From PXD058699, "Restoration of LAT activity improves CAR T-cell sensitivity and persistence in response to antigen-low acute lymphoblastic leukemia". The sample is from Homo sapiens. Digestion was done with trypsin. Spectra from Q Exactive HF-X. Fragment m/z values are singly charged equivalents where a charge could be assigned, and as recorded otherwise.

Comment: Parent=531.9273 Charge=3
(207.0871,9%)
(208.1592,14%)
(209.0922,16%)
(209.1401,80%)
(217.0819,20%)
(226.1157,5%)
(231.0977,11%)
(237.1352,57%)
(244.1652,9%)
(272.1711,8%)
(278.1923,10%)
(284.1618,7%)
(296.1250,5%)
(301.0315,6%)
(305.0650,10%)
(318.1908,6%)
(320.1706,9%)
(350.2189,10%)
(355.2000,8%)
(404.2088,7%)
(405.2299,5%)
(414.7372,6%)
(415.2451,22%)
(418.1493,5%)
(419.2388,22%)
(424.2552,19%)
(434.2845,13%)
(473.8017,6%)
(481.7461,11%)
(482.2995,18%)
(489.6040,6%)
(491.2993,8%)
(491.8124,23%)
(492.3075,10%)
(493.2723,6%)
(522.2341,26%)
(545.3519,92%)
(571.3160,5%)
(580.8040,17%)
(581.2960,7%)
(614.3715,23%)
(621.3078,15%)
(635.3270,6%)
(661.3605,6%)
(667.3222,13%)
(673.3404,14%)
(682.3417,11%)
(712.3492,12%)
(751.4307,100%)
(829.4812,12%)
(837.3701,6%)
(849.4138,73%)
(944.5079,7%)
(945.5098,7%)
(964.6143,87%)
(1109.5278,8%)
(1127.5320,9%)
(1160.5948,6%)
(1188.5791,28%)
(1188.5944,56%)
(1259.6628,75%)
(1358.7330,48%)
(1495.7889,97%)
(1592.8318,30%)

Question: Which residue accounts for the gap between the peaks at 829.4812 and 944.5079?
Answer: The separation is 115.0267, consistent with aspartate (D) at residue mass 115.0269.

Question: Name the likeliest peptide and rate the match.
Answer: HVVS[Phospho]FDSSR[Label:13C(6)]PTSGK[Label:2H(4)]
Conf.: 99%

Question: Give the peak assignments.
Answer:
- 209.1401: a(2)
- 1259.6628: y(12)-H3PO4
- 237.1352: b(2)
- 1358.7330: y(13)-H3PO4
- 415.2451: y(8)²⁺
- 580.8040: y(11)-H3PO4²⁺
- 208.1592: y(2)
- 673.3404: b(13)-H3PO4²⁺
- 667.3222: b(6)-H3PO4
- 829.4812: y(8)
- 945.5098: y(9) 13C
- 944.5079: y(9)
- 318.1908: b(3)-H2O
- 1160.5948: y(11)-H3PO4
- 405.2299: b(4)-H3PO4

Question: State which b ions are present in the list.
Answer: b2.